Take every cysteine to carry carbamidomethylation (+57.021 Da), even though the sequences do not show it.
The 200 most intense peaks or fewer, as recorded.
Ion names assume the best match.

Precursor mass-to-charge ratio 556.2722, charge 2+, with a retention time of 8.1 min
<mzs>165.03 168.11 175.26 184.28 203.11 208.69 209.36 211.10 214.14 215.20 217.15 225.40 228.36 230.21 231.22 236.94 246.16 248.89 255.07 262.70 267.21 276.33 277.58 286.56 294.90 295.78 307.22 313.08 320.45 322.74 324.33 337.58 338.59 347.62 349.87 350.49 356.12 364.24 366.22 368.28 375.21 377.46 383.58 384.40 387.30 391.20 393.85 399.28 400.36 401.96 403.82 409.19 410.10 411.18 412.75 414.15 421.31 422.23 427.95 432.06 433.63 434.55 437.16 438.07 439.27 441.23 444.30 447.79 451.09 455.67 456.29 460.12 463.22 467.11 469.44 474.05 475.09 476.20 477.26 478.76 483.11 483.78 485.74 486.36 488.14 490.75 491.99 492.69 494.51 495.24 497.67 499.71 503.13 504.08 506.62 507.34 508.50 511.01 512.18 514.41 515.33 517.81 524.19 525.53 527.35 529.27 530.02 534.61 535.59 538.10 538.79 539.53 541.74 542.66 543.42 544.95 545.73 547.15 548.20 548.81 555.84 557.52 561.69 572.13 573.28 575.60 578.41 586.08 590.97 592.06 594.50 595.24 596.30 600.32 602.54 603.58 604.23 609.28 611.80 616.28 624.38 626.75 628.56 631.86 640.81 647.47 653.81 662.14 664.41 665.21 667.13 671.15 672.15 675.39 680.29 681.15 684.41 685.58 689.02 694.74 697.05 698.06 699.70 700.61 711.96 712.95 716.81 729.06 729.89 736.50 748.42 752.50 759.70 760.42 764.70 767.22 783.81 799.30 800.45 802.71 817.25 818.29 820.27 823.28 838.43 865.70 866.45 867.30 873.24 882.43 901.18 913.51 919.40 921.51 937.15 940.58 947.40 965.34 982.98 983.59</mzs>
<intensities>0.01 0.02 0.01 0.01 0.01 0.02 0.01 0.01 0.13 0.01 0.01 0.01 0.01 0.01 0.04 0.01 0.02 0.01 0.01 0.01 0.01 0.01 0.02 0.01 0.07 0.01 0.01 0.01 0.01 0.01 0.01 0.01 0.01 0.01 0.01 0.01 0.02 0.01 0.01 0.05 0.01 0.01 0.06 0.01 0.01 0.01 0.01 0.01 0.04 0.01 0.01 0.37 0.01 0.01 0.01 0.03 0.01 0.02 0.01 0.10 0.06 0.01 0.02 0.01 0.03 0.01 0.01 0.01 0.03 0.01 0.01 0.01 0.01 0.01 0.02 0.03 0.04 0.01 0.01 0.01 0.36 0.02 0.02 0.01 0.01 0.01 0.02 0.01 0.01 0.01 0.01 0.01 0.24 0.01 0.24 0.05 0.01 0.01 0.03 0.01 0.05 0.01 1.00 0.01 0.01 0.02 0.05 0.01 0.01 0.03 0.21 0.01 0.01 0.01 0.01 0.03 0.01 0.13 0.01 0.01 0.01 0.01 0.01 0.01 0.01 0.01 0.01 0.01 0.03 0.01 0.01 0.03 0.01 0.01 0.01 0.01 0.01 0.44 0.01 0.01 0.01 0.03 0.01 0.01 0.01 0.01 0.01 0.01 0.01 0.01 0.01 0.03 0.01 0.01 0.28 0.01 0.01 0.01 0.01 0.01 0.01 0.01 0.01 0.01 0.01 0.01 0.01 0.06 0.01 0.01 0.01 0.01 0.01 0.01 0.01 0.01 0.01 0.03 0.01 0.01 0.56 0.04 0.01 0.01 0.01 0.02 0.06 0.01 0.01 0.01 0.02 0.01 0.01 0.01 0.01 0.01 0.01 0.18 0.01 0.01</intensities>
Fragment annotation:
y2 +VK: 246.16
y4 +EH: 512.18
y5 +P: 609.28
y6 +A: 680.29
y7 +H: 817.25
y7++: 409.19
b2 +FM[+15.9949]: 294.90
b3 +H: 432.06
b4 +A: 503.13
b6 +PE: 729.06
b7 +H: 866.45
b8 +V: 965.34
y7-H2O: 799.30
b3-H2O: 414.15
a4: 475.09
y8++ or b8++: 483.11
precursor-H2O++: 547.15
b4 iso1: 504.08
y6 iso1: 681.15
b6 iso1: 729.89
y7-H2O iso1: 800.45
y7 iso1: 818.29
b7 iso1: 867.30
Leading candidate: FM[+15.9949]HAPEHVK [secure, 99%]
Error: +1.6 ppm
Explained intensity: 48%
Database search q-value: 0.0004
Species: Trichococcus patagoniensis
Order not shown by the fragments: F1-M2

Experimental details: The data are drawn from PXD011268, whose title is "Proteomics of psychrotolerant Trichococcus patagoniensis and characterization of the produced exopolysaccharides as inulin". Species: Trichococcus patagoniensis. Experimental condition: strain: DSM 18806T; material: cells; treatment: growth at 30 °C; extract: French press lysate, in-gel tryptic digest; fraction: gel slice b. The enzyme used for digestion was trypsin. MS instrument: LTQ Orbitrap | fragmentation: CID. The fragment scans are low resolution (about ±0.5 m/z).